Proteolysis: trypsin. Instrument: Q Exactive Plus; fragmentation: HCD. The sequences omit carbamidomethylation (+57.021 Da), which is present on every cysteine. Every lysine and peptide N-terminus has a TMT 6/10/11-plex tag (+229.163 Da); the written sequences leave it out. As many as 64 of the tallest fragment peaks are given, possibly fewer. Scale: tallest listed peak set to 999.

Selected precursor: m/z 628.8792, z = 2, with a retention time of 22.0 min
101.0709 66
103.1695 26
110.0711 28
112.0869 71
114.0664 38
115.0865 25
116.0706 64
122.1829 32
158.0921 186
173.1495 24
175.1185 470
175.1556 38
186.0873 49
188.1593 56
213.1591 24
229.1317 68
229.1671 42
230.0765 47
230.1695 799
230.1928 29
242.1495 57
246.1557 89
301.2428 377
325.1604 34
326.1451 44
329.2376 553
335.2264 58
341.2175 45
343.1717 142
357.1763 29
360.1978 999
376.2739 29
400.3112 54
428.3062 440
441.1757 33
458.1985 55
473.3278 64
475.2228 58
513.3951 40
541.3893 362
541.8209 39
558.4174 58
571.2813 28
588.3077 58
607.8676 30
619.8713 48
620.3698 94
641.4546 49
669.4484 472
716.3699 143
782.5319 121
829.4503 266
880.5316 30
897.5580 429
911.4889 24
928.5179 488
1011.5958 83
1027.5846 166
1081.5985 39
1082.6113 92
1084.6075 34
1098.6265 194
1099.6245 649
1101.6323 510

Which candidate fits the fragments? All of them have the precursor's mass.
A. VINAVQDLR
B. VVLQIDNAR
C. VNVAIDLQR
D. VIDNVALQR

B = VVLQIDNAR.

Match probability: 99%
Interpreted peaks: y1 +R (175.12); y2 +A (246.16); y3 +N (360.20); y4 +D (475.22); y5 +I (588.31); y6 +Q (716.37); y7 +L (829.45); y8 +V (928.52); b1 +V (329.24); b2 +V (428.31); b3 +L (541.39); b4 +Q (669.45); b5 +I (782.53); b6 +D (897.56); b7 +N (1011.60); y1-NH3 (158.09); y2-NH3 (229.13); y3-NH3 (343.17); y4-NH3 (458.20); y5-NH3 (571.28); y8-NH3 (911.49); b6-NH3 (880.53); a1 (301.24); a2 (400.31); a3 (513.40); a4 (641.45); parent-H2O^2+ (619.87); parent-NH3^2+ (620.37); int NA (186.09); int VL (213.16); int DN (230.08); int LQ (242.15); int VLQ (341.22); int QID (357.18); Q immonium (101.07); R-NH3 immonium (112.09); intact tag (230.17)